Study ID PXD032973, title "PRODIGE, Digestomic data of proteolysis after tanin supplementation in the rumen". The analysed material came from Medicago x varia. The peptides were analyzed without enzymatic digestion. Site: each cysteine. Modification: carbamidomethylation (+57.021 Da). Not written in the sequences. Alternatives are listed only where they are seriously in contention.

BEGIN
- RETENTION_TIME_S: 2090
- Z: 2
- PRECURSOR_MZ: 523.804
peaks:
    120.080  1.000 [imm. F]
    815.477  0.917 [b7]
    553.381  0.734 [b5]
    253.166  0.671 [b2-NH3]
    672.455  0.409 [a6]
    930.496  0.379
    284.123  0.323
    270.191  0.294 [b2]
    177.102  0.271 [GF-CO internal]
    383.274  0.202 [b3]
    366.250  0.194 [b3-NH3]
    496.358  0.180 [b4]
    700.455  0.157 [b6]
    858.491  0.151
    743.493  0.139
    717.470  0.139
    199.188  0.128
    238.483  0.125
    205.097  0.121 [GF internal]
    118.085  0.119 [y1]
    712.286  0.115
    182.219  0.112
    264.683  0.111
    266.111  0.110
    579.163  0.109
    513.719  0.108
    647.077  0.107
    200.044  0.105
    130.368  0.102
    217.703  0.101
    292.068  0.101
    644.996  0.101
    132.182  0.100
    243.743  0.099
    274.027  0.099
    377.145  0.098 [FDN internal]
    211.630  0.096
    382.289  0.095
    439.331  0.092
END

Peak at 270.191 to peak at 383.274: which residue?
Measured gap 113.083 versus residue mass 113.084: a match to leucine or isoleucine (L/I).

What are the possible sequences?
{"IRIIGFDNV": "secure, 99%"}

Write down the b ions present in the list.
b2, b3, b4, b5, b6 and b7.

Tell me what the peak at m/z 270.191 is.
Peak at m/z 270.191, assigned b2: the first 2 residues (IR), charge 1+.

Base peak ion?
That's imm. F at m/z 120.080, in other words the immonium ion of phenylalanine.

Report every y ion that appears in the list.
y1.